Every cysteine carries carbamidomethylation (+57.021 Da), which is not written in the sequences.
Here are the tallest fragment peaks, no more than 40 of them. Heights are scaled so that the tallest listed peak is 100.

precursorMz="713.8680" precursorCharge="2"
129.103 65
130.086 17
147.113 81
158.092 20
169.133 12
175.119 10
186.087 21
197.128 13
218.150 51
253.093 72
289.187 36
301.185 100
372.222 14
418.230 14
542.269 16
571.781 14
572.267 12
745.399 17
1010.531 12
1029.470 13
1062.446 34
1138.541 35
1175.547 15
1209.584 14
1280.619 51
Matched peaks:
147.113,y1
218.150,y2
289.187,y3
418.230,y4
186.087,b2
542.269,b5
1138.541,b10
1209.584,b11
1280.619,b12
129.103,y1-H2O
130.086,y1-NH3
158.092,a2
Peptide candidates: {"NAEARPQLEEAAK": "confident"}
PTMs: none; Formula: C59H99N19O22; Share of listed intensity explained: 55%; Bonds covered: 6 of 12; Protein match: MJ0042 family finger-like domain/tetratricopeptide repeat protein (MXAN_1942, Q1DAZ3); Species: Myxococcus xanthus; Precursor neutral mass: 1425.721 Da

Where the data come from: Taxonomy: Myxococcus xanthus DK 1622. Sample details: strain: DK1622 derivative. Digestion of the proteins employed trypsin. Acquired on Q Exactive.